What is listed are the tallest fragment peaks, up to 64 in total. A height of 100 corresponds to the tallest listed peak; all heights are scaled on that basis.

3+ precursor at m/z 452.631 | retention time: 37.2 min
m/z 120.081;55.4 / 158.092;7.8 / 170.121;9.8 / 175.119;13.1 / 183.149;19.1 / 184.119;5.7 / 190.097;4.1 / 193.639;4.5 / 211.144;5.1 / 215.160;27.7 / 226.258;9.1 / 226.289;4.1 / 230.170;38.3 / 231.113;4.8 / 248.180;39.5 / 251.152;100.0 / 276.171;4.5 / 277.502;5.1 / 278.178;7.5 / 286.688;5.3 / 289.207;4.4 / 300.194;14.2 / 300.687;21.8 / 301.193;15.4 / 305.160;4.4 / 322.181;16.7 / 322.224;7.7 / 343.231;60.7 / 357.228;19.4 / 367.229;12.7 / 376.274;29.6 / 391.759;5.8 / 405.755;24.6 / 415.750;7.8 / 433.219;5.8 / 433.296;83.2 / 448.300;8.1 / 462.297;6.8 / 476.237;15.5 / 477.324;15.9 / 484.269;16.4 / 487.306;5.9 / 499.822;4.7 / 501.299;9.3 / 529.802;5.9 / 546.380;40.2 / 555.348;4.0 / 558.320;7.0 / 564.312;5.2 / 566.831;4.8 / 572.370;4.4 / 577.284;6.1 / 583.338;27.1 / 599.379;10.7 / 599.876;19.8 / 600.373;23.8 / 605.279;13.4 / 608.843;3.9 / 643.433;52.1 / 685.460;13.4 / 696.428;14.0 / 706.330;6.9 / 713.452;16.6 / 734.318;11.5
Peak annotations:
mz,ion
376.274,y1
433.296,y2
546.380,y3
643.433,y4
322.224,y4^2
193.639,b1^2
501.299,b2
251.152,b2^2
600.373,b3
300.687,b3^2
713.452,b4
357.228,b4^2
405.755,b5^2
462.297,b6^2
484.269,b2-NH3
583.338,b3-NH3
696.428,b4-NH3
572.370,a3
685.460,a4
183.149,internal LP-CO
211.144,internal LP
230.170,whole tag
First choice: (tmt)-RDVLPLGK(tmt), probability 0.99
PTMs: a TMT 6/10/11-plex tag on the N-terminus and a TMT 6/10/11-plex tag on K8
Calculated mass: 1354.8702 Da
Explained intensity: 54%
Bond coverage: 7 of 7
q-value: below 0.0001
Protein: Mini-chromosome maintenance complex-binding protein (MCMBP, Q9BTE3)
Residues: 381-388
Protein's organism: Homo sapiens
Precursor neutral mass: 1354.871 Da

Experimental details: Organism: Homo sapiens. Sample details: strain: SaOS-2; material: osteosarcoma cells; tmt mix: MST4 overexpression and empty vector control, three replicates each. Cleavage enzyme: trypsin. Spectra were recorded on Orbitrap Fusion using HCD fragmentation.